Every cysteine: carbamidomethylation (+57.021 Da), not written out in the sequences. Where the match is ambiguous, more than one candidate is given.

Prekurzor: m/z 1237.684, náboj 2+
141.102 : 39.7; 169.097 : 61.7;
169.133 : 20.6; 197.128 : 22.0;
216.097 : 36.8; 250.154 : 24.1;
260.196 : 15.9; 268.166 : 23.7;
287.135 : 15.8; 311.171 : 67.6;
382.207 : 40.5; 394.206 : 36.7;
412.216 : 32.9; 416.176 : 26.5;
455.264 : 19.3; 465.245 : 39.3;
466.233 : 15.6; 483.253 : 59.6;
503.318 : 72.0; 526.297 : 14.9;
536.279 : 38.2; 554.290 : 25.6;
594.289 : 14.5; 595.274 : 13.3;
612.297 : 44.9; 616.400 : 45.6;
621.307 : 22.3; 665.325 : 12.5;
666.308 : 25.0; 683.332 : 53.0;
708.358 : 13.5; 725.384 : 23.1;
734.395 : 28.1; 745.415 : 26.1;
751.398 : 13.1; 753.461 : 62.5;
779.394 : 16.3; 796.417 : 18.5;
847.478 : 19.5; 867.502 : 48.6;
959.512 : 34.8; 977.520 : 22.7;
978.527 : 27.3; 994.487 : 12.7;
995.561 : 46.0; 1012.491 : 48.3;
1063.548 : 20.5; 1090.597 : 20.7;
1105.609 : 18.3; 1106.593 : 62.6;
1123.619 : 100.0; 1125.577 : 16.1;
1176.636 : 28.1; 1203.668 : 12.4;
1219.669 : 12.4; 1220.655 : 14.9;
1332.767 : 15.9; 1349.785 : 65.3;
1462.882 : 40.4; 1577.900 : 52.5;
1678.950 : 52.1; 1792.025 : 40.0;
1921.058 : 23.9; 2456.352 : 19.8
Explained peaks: y2+ = 260.196, y5+ = 503.318, y6+ = 616.400, y7+ = 753.461, y8+ = 867.502, y9+ = 995.561, y10+ = 1123.619, y12+ = 1349.785, y13+ = 1462.882, y14+ = 1577.900, y15+ = 1678.950, y16+ = 1792.025, y17+ = 1921.058, b2+ = 169.097, b3+ = 268.166, b4+ = 382.207, b5+ = 483.253, b6+ = 554.290, b7+ = 683.332, b8+ = 796.417, b10+ = 1012.491, b11+ = 1125.577, y9-NH3+ = 978.527, y10-H2O+ = 1105.609, y10-NH3+ = 1106.593, y11-NH3+ = 1219.669, y12-NH3+ = 1332.767, b3-H2O+ = 250.154, b5-H2O+ = 465.245, b5-NH3+ = 466.233, b6-H2O+ = 536.279, b7-H2O+ = 665.325, b7-NH3+ = 666.308, b8-NH3+ = 779.394, b10-H2O+ = 994.487, b12-H2O+ = 1220.655, b18-H2O++ = 977.520, a2+ = 141.102, a6+ = 526.297, internal-PV-CO = 169.133, internal-PV = 197.128, internal-NT = 216.097, internal-NTA = 287.135, internal-PVN = 311.171, internal-PVNT = 412.216, internal-NTAE = 416.176, internal-PVNTAE = 612.297
Peptide call: APVNTAELTDLLIQQNHIGSVIK
Probability: 99%
Modifications: none
Formula: C109H184N30O35

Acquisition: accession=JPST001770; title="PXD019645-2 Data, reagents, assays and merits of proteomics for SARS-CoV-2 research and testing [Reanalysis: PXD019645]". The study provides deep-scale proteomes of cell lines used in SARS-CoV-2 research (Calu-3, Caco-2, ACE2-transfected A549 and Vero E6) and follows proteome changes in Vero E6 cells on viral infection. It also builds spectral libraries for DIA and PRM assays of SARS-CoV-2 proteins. For digestion, trypsin was used. Spectra were acquired on Orbitrap Fusion Lumos.